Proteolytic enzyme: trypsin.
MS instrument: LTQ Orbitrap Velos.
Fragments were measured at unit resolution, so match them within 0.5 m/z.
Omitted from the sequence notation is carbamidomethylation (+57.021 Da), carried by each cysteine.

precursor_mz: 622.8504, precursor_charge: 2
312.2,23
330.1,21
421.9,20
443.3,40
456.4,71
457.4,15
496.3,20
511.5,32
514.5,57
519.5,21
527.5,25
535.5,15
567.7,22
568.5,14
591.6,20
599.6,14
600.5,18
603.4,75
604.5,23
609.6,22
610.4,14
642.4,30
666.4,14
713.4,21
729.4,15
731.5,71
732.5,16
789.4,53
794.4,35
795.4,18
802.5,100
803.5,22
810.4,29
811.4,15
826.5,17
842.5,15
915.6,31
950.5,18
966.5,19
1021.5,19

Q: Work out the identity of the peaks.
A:
| m/z | ion |
|---|---|
| 312.2 | b(3)-H2O |
| 330.1 | b(3) |
| 443.3 | b(4) |
| 456.4 | y(4) |
| 457.4 | y(4) isotope |
| 496.3 | b(5)-H2O |
| 603.4 | y(5) |
| 604.5 | y(5) isotope |
| 642.4 | b(6) |
| 731.5 | y(6) |
| 732.5 | y(6) isotope |
| 789.4 | b(7) |
| 802.5 | y(7) |
| 803.5 | y(7) isotope |
| 915.6 | y(8) |

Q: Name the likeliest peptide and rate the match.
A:
  DTLLAQFPLAR [0.99]

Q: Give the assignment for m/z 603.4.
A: The annotation at m/z 603.4 is y(5), which stands for the last 5 residues (FPLAR), charge 1+.

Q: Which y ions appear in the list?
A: y4, y5, y6, y7 and y8.